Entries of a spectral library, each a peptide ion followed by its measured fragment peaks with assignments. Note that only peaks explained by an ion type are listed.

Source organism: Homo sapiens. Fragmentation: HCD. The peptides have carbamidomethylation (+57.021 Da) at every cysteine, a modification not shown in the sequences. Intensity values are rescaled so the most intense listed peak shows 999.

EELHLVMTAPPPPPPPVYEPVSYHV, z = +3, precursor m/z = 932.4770
mass=110.072;height=616 "Imm-H",
mass=136.076;height=374 "Imm-Y",
mass=167.118;height=219 "PP-CO internal",
mass=185.165;height=174 "LV-CO internal",
mass=187.108;height=143 "VS internal",
mass=195.113;height=341 "PP internal",
mass=197.129;height=153 "PV internal",
mass=213.160;height=170 "LV internal",
mass=255.145;height=563 "y2",
mass=503.756;height=204 "b9-H2O++",
mass=509.236;height=273 "b4",
mass=512.761;height=153 "b9++",
mass=552.283;height=177 "b10-H2O++",
mass=561.287;height=267 "b10++",
mass=604.309;height=165 "y5",
mass=609.814;height=169 "b11++",
mass=622.320;height=480 "b5",
mass=643.826;height=343 "y11++",
mass=658.338;height=139 "b12++",
mass=683.336;height=145 "PPPVYE internal",
mass=692.352;height=750 "y12++",
mass=701.362;height=330 "y6",
mass=703.380;height=176 "b6-H2O",
mass=721.390;height=485 "b6",
mass=740.878;height=698 "y13++",
mass=741.380;height=747 "y13++ M+1",
mass=789.402;height=964 "y14++",
mass=837.929;height=327 "y15++",
mass=852.428;height=283 "b7",
mass=877.457;height=147 "y16-H2O++",
mass=886.458;height=434 "y16++",
mass=935.467;height=322 "b8-H2O",
mass=953.479;height=147 "b8",
mass=996.524;height=158 "a9",
mass=1006.504;height=999 "b9-H2O",
mass=1024.515;height=695 "b9",
mass=1286.645;height=475 "y11",
mass=1383.695;height=709 "y12",
mass=1480.752;height=472 "y13",
mass=1577.804;height=229 "y14"
Confidence: secure, 99%

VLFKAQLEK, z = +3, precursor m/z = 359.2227
mass=84.045;height=44 "Imm-E-H2O",
mass=84.082;height=504 "Imm-K-NH3",
mass=86.097;height=999 "Imm-L/I",
mass=101.108;height=25 "Imm-K",
mass=102.056;height=29 "Imm-E",
mass=120.081;height=300 "Imm-F",
mass=129.103;height=663 "y1-H2O",
mass=130.087;height=145 "y1-NH3",
mass=147.113;height=290 "y1",
mass=185.165;height=300 "a2",
mass=200.104;height=27 "AQ internal",
mass=213.160;height=82 "b2",
mass=233.165;height=94 "LF-CO internal",
mass=258.145;height=44 "y2-H2O",
mass=261.160;height=22 "LF internal",
mass=276.154;height=27 "y2",
mass=313.188;height=27 "AQL internal",
mass=350.207;height=26 "y6-NH3++",
mass=389.243;height=33 "y3",
mass=432.254;height=138 "y7++",
mass=488.797;height=52 "y8++",
mass=588.336;height=224 "y5",
mass=716.432;height=120 "y6",
mass=863.495;height=23 "y7"
Confidence: secure, 99%

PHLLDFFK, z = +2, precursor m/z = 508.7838
mass=110.072;height=283 "Imm-H",
mass=120.081;height=361 "Imm-F",
mass=129.103;height=207 "y1-H2O",
mass=130.087;height=169 "y1-NH3",
mass=147.113;height=241 "y1",
mass=199.182;height=23 "LL-CO internal",
mass=207.125;height=151 "a2",
mass=217.109;height=33 "b2-H2O",
mass=223.156;height=107 "HL-CO internal",
mass=227.177;height=36 "LL internal",
mass=229.119;height=12 "LD internal",
mass=235.120;height=999 "b2",
mass=251.151;height=151 "HL internal",
mass=263.104;height=34 "DF internal",
mass=267.150;height=46 "FF-CO internal",
mass=276.171;height=39 "y2-H2O",
mass=294.182;height=225 "y2",
mass=295.145;height=32 "FF internal",
mass=342.203;height=116 "LLD internal",
mass=348.203;height=105 "b3",
mass=376.188;height=72 "LDF internal",
mass=410.173;height=33 "DFF internal",
mass=441.251;height=258 "y3",
mass=460.256;height=694 "y7++",
mass=479.263;height=145 "HLLD internal",
mass=499.775;height=16 "precursor-H2O++",
mass=523.257;height=33 "LDFF internal",
mass=556.278;height=110 "y4",
mass=558.301;height=33 "b5-H2O",
mass=576.316;height=131 "b5",
mass=669.362;height=271 "y5",
mass=695.390;height=34 "a6",
mass=723.381;height=103 "b6",
mass=782.446;height=553 "y6",
mass=842.461;height=11 "a7",
mass=870.459;height=11 "b7",
mass=919.506;height=112 "y7"
Confidence: secure, 99%

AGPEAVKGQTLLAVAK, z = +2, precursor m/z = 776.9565
mass=129.102;height=702 "y1-H2O",
mass=130.086;height=193 "y1-NH3",
mass=147.113;height=488 "y1",
mass=200.139;height=160 "y2-H2O",
mass=218.149;height=999 "y2",
mass=226.119;height=205 "b3",
mass=227.102;height=248 "PE internal",
mass=242.149;height=53 "AVA internal",
mass=284.123;height=153 "GPE internal",
mass=298.139;height=489 "PEA internal",
mass=317.218;height=368 "y3",
mass=327.164;height=176 "a4",
mass=337.149;height=152 "b4-H2O",
mass=355.159;height=372 "b4",
mass=388.254;height=401 "y4",
mass=397.210;height=116 "PEAV internal",
mass=398.203;height=108 "a5",
mass=408.187;height=60 "b5-H2O",
mass=426.196;height=763 "b5",
mass=470.247;height=74 "b10++",
mass=497.270;height=176 "a6",
mass=501.339;height=156 "y5",
mass=507.255;height=112 "b6-H2O",
mass=514.829;height=58 "y10++",
mass=517.784;height=60 "b11-H2O++",
mass=525.265;height=714 "b6",
mass=526.789;height=253 "b11++",
mass=583.332;height=199 "b12++",
mass=599.877;height=73 "y12++",
mass=618.849;height=143 "b13++",
mass=712.926;height=339 "y14++",
mass=713.433;height=346 "y14++ M+1",
mass=741.440;height=186 "y15++",
mass=767.941;height=53 "precursor-H2O++",
mass=838.435;height=105 "b9",
mass=882.537;height=174 "y9-H2O",
mass=900.547;height=782 "y9",
mass=939.490;height=126 "b10",
mass=1028.647;height=714 "y10",
mass=1052.577;height=276 "b11",
mass=1127.713;height=298 "y11",
mass=1165.660;height=114 "b12",
mass=1198.754;height=171 "y12",
mass=1236.691;height=248 "b13",
mass=1335.766;height=177 "b14"
Confidence: secure, 99%

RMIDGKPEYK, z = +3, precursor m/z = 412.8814
mass=129.104;height=669 "y1-H2O",
mass=130.088;height=97 "y1-NH3",
mass=136.078;height=103 "Imm-Y",
mass=147.115;height=169 "y1",
mass=268.643;height=85 "y4++",
mass=292.170;height=45 "y2-H2O",
mass=301.153;height=76 "DGK internal",
mass=310.180;height=547 "y2",
mass=360.855;height=43 "y9+++",
mass=361.205;height=284 "y6++",
mass=390.171;height=127 "PEY internal",
mass=409.713;height=55 "y7-H2O++",
mass=410.206;height=86 "y7-NH3++",
mass=418.717;height=934 "y7++",
mass=421.213;height=42 "y3-H2O",
mass=439.221;height=43 "y3",
mass=466.254;height=72 "y8-H2O++",
mass=475.260;height=541 "y8++",
mass=518.267;height=43 "y4-H2O",
mass=536.279;height=999 "y4",
mass=540.781;height=106 "y9++",
mass=664.380;height=44 "y5",
mass=818.416;height=51 "y7-H2O",
mass=836.427;height=512 "y7"
Confidence: probable, 90%